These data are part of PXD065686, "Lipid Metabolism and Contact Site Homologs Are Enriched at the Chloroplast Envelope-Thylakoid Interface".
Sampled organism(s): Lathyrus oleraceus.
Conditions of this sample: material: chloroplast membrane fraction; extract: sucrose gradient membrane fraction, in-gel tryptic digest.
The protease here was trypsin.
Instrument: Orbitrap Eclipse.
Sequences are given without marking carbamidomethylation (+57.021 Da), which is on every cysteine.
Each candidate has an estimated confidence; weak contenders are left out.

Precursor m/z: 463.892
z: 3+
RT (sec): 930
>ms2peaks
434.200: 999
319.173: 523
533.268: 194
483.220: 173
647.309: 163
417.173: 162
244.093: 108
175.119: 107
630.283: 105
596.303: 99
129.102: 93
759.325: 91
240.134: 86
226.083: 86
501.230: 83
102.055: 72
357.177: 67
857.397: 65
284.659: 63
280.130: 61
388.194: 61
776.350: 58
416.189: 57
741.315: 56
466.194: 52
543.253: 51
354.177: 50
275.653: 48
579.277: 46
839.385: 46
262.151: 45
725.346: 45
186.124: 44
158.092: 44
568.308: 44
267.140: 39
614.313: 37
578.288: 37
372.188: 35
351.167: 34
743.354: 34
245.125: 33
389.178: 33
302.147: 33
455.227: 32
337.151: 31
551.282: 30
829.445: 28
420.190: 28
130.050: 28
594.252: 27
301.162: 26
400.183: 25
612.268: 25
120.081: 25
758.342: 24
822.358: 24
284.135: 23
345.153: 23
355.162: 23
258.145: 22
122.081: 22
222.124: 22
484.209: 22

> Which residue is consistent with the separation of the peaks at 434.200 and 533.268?
The gap equals 99.068 and corresponds to valine (V), which has a residue mass of 99.068.

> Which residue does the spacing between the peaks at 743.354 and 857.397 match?
A difference of 114.043 is observed; it matches asparagine (N), residue mass 114.043.

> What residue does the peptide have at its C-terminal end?
Arginine, i.e. R.

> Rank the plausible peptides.
EKNEIENVN(+0.98)GSR [99%]

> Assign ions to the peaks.
* 175.119 = y1
* 262.151 = y2
* 319.173 = y3
* 434.200 = y4
* 533.268 = y5
* 267.140 = y5++
* 647.309 = y6
* 776.350 = y7
* 258.145 = b2
* 372.188 = b3
* 501.230 = b4
* 614.313 = b5
* 743.354 = b6
* 857.397 = b7
* 158.092 = y1-NH3
* 245.125 = y2-NH3
* 301.162 = y3-H2O
* 302.147 = y3-NH3
* 416.189 = y4-H2O
* 417.173 = y4-NH3
* 630.283 = y6-NH3
* 758.342 = y7-H2O
* 759.325 = y7-NH3
* 240.134 = b2-H2O
* 354.177 = b3-H2O
* 355.162 = b3-NH3
* 483.220 = b4-H2O
* 484.209 = b4-NH3
* 596.303 = b5-H2O
* 725.346 = b6-H2O
* 839.385 = b7-H2O
* 102.055 = a1
* 226.083 = internal-NE-H2O
* 244.093 = internal-NE
* 357.177 = internal-NEI

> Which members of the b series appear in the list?
b2, b3, b4, b5, b6 and b7.

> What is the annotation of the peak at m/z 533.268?
That peak, m/z 533.268, is y5: the last 5 residues (VNGSR), charge 1+.

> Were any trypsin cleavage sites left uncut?
1 left uncut: after K2.